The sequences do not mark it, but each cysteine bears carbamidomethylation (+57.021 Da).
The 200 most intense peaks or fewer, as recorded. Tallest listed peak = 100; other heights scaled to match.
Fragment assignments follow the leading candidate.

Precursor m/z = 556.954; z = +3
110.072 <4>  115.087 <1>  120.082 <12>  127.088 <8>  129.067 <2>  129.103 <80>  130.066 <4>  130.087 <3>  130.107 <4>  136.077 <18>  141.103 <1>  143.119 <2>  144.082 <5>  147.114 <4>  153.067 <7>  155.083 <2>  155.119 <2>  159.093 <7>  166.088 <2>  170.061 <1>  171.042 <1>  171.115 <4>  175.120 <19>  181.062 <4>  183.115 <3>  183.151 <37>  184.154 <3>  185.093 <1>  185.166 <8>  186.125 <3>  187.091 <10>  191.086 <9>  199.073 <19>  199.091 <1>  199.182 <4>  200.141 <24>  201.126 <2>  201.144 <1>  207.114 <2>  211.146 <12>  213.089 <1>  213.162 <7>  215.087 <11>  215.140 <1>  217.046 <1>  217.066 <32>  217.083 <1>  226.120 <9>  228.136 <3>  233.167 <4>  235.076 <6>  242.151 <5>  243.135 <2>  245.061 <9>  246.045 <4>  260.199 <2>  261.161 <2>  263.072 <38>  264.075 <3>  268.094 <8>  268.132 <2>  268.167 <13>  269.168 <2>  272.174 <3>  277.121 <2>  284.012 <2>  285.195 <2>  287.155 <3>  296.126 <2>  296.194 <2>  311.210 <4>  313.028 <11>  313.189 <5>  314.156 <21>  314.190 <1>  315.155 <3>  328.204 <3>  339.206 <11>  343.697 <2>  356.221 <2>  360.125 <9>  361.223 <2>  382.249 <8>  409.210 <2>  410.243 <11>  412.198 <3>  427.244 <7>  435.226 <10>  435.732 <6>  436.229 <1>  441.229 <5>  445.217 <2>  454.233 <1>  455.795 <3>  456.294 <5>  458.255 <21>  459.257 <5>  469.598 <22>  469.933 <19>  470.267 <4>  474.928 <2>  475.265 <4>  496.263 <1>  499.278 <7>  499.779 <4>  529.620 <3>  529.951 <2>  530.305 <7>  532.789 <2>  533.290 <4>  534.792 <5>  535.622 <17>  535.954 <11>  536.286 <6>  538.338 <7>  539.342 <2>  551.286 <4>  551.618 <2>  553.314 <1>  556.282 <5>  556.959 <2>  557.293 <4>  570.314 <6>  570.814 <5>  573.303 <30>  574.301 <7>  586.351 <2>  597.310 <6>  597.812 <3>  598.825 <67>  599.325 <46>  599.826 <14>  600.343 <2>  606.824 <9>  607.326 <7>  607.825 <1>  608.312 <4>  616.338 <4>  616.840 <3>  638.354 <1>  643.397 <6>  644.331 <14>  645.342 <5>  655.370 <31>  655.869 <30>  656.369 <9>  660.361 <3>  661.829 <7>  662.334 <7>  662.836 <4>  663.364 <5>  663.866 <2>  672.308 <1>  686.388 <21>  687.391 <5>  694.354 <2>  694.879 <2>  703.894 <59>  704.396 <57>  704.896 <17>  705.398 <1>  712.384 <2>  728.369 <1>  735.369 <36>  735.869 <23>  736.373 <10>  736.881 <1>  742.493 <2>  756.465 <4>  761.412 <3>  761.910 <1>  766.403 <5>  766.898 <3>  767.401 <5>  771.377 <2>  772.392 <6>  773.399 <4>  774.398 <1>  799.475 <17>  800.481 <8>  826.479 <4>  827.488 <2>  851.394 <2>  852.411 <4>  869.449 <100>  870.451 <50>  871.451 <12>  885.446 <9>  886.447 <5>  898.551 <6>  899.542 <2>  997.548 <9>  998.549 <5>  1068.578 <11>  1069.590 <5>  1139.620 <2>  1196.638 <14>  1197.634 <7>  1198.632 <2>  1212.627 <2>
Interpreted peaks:
175.12 → y1 +R
458.26 → y3 +PW
644.33 → y4 +W
772.39 → y5 +Q
869.45 → y6 +P
435.23 → y6 2+
997.55 → y7 +K
499.28 → y7 2+
1068.58 → y8 +A
534.79 → y8 2+
1139.62 → y9 +A
570.31 → y9 2+
1196.64 → y10 +G
598.83 → y10 2+
655.37 → y11 2+ +L
703.89 → y12 2+ +P
469.60 → y12 3+
761.41 → y13 2+ +D
263.07 → b2 +M(ox)D
360.13 → b3 +P
672.31 → b7
441.23 → y3-NH3
314.16 → y4-NH3 2+
852.41 → y6-NH3
199.07 → b2-CH4SO
245.06 → b2-H2O
296.13 → b3-CH4SO
409.21 → b4-CH4SO
608.31 → b7-CH4SO
235.08 → a2
535.62 → parent-CH4SO 3+
551.29 → parent-NH3 3+
129.07 → GA internal
143.12 → LG-CO internal
171.12 → LG internal
183.15 → PL-CO internal
185.09 → DP-CO internal
200.14 → AK internal
211.15 → PL internal
213.09 → DP internal
226.12 → PQ internal
242.15 → LGA internal
268.17 → PLG internal
313.19 → LGAA internal
339.21 → PLGA internal
410.24 → PLGAA internal
412.20 → PQW internal
538.34 → PLGAAK internal
159.09 → W immonium
184.15 → PL-CO internal isotope
201.14 → AK internal isotope
264.08 → b2 isotope
269.17 → PLG internal isotope
314.19 → LGAA internal isotope
435.73 → y6 2+ isotope
459.26 → y3 isotope
469.93 → y12 3+ isotope
470.27 → y12 3+ 2nd isotope
499.78 → y7 2+ isotope
535.95 → parent-CH4SO 3+ isotope
536.29 → parent-CH4SO 3+ 2nd isotope
539.34 → PLGAAK internal isotope
551.62 → parent-NH3 3+ isotope
570.81 → y9 2+ isotope
599.33 → y10 2+ isotope
599.83 → y10 2+ 2nd isotope
655.87 → y11 2+ isotope
656.37 → y11 2+ 2nd isotope
704.40 → y12 2+ isotope
704.90 → y12 2+ 2nd isotope
705.40 → y12 2+ 3rd isotope
761.91 → y13 2+ isotope
773.40 → y5 isotope
774.40 → y5 2nd isotope
870.45 → y6 isotope
871.45 → y6 2nd isotope
998.55 → y7 isotope
1069.59 → y8 isotope
1197.63 → y10 isotope
1198.63 → y10 2nd isotope
Possible sequences:
1. M(ox)DPLGAAKPQWPWR - almost certain
PTMs: oxidation on M1
Elemental formula: C77H113N21O19S
Monoisotopic mass: 1667.8242 Da
Cleavages seen: 12 of 13
Organism: Homo sapiens
Measured neutral mass: 1667.840 Da

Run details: The sample under study is from Homo sapiens. Enzyme used for proteolysis: trypsin. Tandem mass spectra were obtained by HCD.